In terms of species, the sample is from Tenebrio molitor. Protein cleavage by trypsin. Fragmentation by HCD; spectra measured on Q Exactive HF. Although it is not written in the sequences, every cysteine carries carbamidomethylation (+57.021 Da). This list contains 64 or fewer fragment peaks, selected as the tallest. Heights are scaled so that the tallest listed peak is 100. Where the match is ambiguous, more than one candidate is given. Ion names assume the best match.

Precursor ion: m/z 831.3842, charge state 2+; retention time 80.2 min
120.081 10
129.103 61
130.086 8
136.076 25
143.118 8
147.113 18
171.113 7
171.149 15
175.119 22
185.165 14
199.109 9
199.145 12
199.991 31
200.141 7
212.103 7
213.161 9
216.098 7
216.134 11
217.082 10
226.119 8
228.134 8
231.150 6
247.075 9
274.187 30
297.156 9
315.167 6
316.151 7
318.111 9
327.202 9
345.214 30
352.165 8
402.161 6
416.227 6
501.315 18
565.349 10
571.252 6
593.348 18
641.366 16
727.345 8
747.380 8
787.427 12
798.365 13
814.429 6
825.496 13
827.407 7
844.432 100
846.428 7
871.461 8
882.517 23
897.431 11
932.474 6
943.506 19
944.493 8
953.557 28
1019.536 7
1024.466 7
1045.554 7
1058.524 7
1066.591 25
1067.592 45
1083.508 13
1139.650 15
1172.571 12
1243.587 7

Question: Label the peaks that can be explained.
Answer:
- y1, 175.119
- y2, 274.187
- y6, 747.380
- y7, 844.432
- y8, 943.506
- y9, 1058.524
- y10, 1172.571
- b2, 247.075
- b3, 318.111
- y7-17, 827.407
- int TAND, 402.161
- int PPNFD, 571.252
- imm. F, 120.081

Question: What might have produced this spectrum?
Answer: MDATANDVPPNFDVR
Assignment confidence: secure, 99%
Probably co-isolated: KFFGLPVGATPAQPTK [z=2] - y1 147.113, y3 345.214, b5 593.348, y6 641.366, y11 1066.591